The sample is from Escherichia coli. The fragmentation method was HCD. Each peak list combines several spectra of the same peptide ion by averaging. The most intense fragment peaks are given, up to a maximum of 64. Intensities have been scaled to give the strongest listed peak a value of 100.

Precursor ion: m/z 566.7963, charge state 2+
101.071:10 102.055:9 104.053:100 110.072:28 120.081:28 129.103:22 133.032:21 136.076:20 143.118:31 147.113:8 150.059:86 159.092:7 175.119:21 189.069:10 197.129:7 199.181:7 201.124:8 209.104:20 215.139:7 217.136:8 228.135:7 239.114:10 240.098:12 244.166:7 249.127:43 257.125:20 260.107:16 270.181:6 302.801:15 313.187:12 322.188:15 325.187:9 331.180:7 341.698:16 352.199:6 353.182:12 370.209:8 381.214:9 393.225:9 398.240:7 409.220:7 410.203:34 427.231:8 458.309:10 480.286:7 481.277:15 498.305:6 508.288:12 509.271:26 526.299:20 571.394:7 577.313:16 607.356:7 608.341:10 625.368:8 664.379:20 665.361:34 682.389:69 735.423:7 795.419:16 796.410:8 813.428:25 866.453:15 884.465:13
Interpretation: QQIGVVGMAVM - confident, 99%
Theoretical neutral mass: 1131.5780 Da | Backbone bonds with an ion: 9 of 10 | Taxon: Escherichia coli | Stretches of unproven order: none
Peaks accounted for:
ion	m/z
a1	101.07
imm. M	104.05
y1	150.06
int GM	189.07
b2-H2O	239.11
b2-NH3	240.10
y2	249.13
b2	257.13
int GMA	260.11
int IGV	270.18
int GVVG	313.19
b3-H2O	352.20
b3-NH3	353.18
b3	370.21
int QIGV	398.24
b4-H2O	409.22
b4-NH3	410.20
b4	427.23
a5	498.31
b5-H2O	508.29
b5-NH3	509.27
b5	526.30
b6-H2O	607.36
b6-NH3	608.34
b6	625.37
b7-H2O	664.38
b7-NH3	665.36
b7	682.39
b8-H2O	795.42
b8-NH3	796.41
b8	813.43
b9-H2O	866.45
b9	884.47